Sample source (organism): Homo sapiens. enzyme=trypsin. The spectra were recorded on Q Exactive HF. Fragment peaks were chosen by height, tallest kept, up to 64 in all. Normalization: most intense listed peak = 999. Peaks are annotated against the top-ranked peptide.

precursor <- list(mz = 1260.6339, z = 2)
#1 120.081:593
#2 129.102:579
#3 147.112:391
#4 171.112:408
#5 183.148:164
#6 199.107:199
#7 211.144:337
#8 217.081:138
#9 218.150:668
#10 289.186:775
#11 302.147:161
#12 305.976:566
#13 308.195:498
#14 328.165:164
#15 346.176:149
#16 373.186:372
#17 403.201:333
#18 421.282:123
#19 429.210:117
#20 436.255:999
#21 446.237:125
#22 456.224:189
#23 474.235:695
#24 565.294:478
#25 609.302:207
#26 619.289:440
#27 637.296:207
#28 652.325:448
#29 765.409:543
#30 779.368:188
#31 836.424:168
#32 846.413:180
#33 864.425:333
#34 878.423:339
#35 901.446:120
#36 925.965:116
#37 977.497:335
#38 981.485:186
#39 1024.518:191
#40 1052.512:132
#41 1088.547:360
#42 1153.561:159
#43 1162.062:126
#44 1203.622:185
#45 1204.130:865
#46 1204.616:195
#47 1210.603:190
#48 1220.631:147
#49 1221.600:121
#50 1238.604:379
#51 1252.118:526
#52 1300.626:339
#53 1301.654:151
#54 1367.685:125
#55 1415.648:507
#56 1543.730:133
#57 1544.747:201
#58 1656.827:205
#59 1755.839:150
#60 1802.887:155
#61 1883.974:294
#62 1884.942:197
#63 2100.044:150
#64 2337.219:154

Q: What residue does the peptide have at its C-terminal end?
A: That is lysine (K).

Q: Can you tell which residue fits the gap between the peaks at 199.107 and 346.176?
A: The gap amounts to 147.069; the matching residue is phenylalanine (F) at residue mass 147.068.

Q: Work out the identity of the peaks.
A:
y1	147.11
y2	218.15
y3	289.19
y4	436.26
y5	565.29
y6	652.33
y7	765.41
y9	981.49
y10	1052.51
y11	1153.56
y12	1300.63
y13	1415.65
y14	1543.73
y15	1656.83
y18	1883.97
b2	199.11
b3	346.18
b4	403.20
b5	474.24
b6	637.30
b9	864.43
b10	977.50
b12	1220.63
b13	1367.69
b17	1755.84
b17 2+	878.42
y1-H2O	129.10
y20-H2O	2100.04
b3-H2O	328.17
b5-H2O	456.22
b6-H2O	619.29
b9-H2O	846.41
b12-NH3	1203.62
b18-H2O 2+	925.97
a2	171.11
a5	446.24
a6	609.30
a9	836.42
p-NH3 2+	1252.12
int TD	217.08
int PFG	302.15
int PFGA	373.19
Imm-F	120.08
b12-NH3 isotope	1204.62

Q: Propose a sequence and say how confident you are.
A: {"TPFGAYGGLLKDFTATDLSEFAAK": "confident, 99%"}